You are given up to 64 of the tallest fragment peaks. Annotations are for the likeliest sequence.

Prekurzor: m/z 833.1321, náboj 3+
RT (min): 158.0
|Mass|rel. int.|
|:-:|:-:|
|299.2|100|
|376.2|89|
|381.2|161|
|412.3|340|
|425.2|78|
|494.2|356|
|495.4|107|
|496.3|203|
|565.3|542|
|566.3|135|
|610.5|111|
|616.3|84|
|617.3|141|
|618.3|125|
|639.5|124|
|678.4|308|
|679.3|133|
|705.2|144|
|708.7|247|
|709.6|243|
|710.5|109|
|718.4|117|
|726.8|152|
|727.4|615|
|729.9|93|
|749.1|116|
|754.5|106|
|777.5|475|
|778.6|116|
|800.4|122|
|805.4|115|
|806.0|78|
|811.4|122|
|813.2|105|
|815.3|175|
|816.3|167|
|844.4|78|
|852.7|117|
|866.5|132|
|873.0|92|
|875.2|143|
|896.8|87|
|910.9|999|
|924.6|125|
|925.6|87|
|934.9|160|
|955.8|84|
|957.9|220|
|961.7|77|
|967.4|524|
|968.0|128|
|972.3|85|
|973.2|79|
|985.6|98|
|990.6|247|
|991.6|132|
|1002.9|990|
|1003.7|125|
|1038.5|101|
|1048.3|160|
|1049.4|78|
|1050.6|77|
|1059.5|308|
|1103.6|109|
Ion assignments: 425.2 -> y3 +IHR, 496.3 -> y4 +A, 777.5 -> y7 +PAI, 924.6 -> y8 +F, 1038.5 -> y9 +N, 754.5 -> y13^2+, 875.2 -> y15^2+ +QL, 910.9 -> y16^2+ +A, 967.4 -> y17^2+ +L, 1002.9 -> y18^2+ +A, 1059.5 -> y19^2+ +I, 381.2 -> b1 +[+229.1629]-C[+47.9847], 494.2 -> b2 +I, 565.3 -> b3 +A, 678.4 -> b4 +L, 990.6 -> b7 +AQL, 1103.6 -> b8 +L, 495.4 -> b2 isotope, 566.3 -> b3 isotope, 679.3 -> b4 isotope, 778.6 -> y7 isotope, 925.6 -> y8 isotope, 991.6 -> b7 isotope
Peptide candidates:
1. [+229.1629]-C[+47.9847]IALAQLLVEQNFPAIAIHR	90%
Modifications: a TMT 6/10/11-plex tag on the N-terminus and trioxidation on C1
Molecular formula: C109[13C]4H186N29[15N]O31S
Precursor mass error: +0.8 ppm
Cleavages seen: 12 of 19
From protein: Spliceosome RNA helicase DDX39B (DDX39B, Q13838)
Position in protein: 300-319
Neutral mass: 2496.374 Da
Residues the ladder does not order: Q6-L7, V9-Q11, P14-I16, I18-R20

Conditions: Species sampled: Homo sapiens. The sample: fraction: 5. Proteolytic enzyme: trypsin. Precursors were fragmented using CID; instrument: Orbitrap Fusion Lumos. MS2 resolution: low (0.5 m/z tolerance).